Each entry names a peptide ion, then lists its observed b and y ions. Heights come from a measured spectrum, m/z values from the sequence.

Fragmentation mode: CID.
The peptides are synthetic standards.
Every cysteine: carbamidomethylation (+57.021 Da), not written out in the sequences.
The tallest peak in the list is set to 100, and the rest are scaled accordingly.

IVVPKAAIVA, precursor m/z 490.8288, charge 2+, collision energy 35
189.12 14 y(2)
213.16 64 b(2)
286.69 1 y(6)²⁺
302.21 2 y(3)
304.71 1 b(6)²⁺
312.23 48 b(3)
335.22 2 y(7)²⁺
340.23 3 b(7)²⁺
373.24 2 y(4)
384.75 23 y(8)²⁺
396.77 14 b(8)²⁺
409.28 2 b(4)
434.29 25 y(9)²⁺
444.28 3 y(5)
446.30 73 b(9)²⁺
537.38 2 b(5)
572.38 2 y(6)
608.41 17 b(6)
669.43 100 y(7)
679.45 10 b(7)
768.50 86 y(8)
792.53 50 b(8)
867.57 2 y(9)
891.60 6 b(9)

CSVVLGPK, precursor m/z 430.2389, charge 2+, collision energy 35
147.11 2 y(1)
244.17 6 y(2)
248.07 25 b(2)
301.19 56 y(3)
306.71 3 y(6)²⁺
347.14 18 b(3)
350.22 1 y(7)²⁺
414.27 54 y(4)
446.21 6 b(4)
513.34 65 y(5)
559.29 5 b(5)
612.41 100 y(6)
616.31 2 b(6)
699.44 19 y(7)
713.37 1 b(7)

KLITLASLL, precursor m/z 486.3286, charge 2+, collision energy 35
242.19 3 b(2)
245.19 19 y(2)
332.22 30 y(3)
355.27 38 b(3)
403.26 33 y(4)
420.78 22 b(8)²⁺
456.32 11 b(4)
516.34 10 y(5)
569.40 33 b(5)
617.39 31 y(6)
640.44 57 b(6)
727.47 36 b(7)
730.47 7 y(7)
840.56 100 b(8)

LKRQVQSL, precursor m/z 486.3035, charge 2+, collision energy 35
219.13 19 y(2)
242.19 5 b(2)
313.21 4 b(5)²⁺
347.19 11 y(3)
365.71 13 y(6)²⁺
377.24 46 b(6)²⁺
398.29 24 b(3)
420.76 100 b(7)²⁺
429.76 88 y(7)²⁺
446.26 13 y(4)
526.35 8 b(4)
574.32 6 y(5)
625.41 31 b(5)
730.42 28 y(6)
753.47 40 b(6)
840.51 4 b(7)
858.52 3 y(7)

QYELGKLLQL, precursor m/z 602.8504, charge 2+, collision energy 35
260.16 26 y(2)
292.13 12 b(2)
373.24 10 y(3)
416.73 2 b(7)²⁺
421.17 18 b(3)
457.29 2 y(8)²⁺
473.27 6 b(8)²⁺
486.33 12 y(4)
534.26 11 b(4)
537.30 100 b(9)²⁺
538.82 2 y(9)²⁺
591.28 6 b(5)
614.42 11 y(5)
671.45 62 y(6)
719.37 5 b(6)
784.53 27 y(7)
832.46 6 b(7)
913.57 25 y(8)
945.54 30 b(8)
1073.60 8 b(9)

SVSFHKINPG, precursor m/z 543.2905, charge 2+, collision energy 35
173.09 21 y(2)
187.11 6 b(2)
274.14 6 b(3)
279.64 1 b(5)²⁺
287.14 6 y(3)
333.19 16 y(6)²⁺
343.68 2 b(6)²⁺
400.22 3 y(4)
406.72 13 y(7)²⁺
421.21 5 b(4)
450.24 100 y(8)²⁺
457.25 9 b(8)²⁺
499.77 24 y(9)²⁺
505.77 19 b(9)²⁺
528.31 34 y(5)
558.27 8 b(5)
665.37 36 y(6)
686.36 12 b(6)
799.45 15 b(7)
812.44 11 y(7)
899.47 24 y(8)
913.49 50 b(8)

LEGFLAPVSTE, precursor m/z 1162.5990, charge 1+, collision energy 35
336.14 1 y(3)
532.26 100 y(5)
603.30 27 y(6)
631.34 17 b(6)
716.38 7 y(7)
728.40 3 b(7)
827.47 34 b(8)
863.45 3 y(8)
914.50 15 b(9)
920.47 13 y(9)
1015.55 23 b(10)

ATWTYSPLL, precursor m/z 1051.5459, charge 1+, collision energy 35
342.24 19 y(3)
359.17 4 b(3)
429.27 42 y(4)
460.22 7 b(4)
592.33 16 y(5)
623.28 14 b(5)
693.38 18 y(6)
710.31 100 b(6)
807.37 5 b(7)
879.46 32 y(7)
920.45 61 b(8)

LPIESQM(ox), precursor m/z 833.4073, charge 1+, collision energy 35
294.11 11 y(2)
324.23 8 b(3)
381.14 23 y(3)
453.27 54 b(4)
510.19 18 y(4)
540.30 31 b(5)
623.27 11 y(5)
668.36 100 b(6)
720.32 36 y(6)

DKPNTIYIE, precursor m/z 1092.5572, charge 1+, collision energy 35
455.22 2 b(4)
537.29 1 y(4)
556.27 2 b(5)
669.36 36 b(6)
832.42 37 b(7)
849.44 41 y(7)
945.50 100 b(8)
977.53 29 y(8)

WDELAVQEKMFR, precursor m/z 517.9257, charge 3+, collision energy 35
291.17 2 y(4)²⁺
302.11 10 b(2)
322.19 2 y(2)
355.69 2 y(5)²⁺
419.72 10 y(6)²⁺
431.16 5 b(3)
453.23 5 y(3)
469.25 12 y(7)²⁺
504.77 100 y(8)²⁺
544.24 2 b(4)
561.31 31 y(9)²⁺
581.32 2 y(4)
625.83 55 y(10)²⁺
683.35 54 y(11)²⁺
710.37 4 y(5)
838.42 1 y(6)

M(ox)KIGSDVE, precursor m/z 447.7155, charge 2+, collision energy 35
148.06 41 y(1)
247.13 10 y(2)
276.14 11 b(2)
324.65 4 b(6)²⁺
362.16 2 y(3)
374.19 31 b(7)²⁺
389.22 13 b(3)
506.21 7 y(5)
533.28 5 b(5)
619.29 16 y(6)
648.30 27 b(6)
747.39 100 y(7)

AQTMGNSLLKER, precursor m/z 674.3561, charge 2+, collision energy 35
200.10 4 b(2)
301.15 15 b(3)
304.16 14 y(2)
430.25 2 y(7)²⁺
432.26 26 y(3)
489.21 1 b(5)
524.28 20 y(9)²⁺
545.34 25 y(4)
574.81 100 y(10)²⁺
587.30 2 b(11)²⁺
603.26 4 b(6)
638.84 9 y(11)²⁺
658.42 21 y(5)
745.46 22 y(6)
803.37 2 b(8)
859.50 20 y(7)
916.52 81 y(8)
1044.55 4 b(10)
1047.56 41 y(9)
1148.61 66 y(10)
1173.59 12 b(11)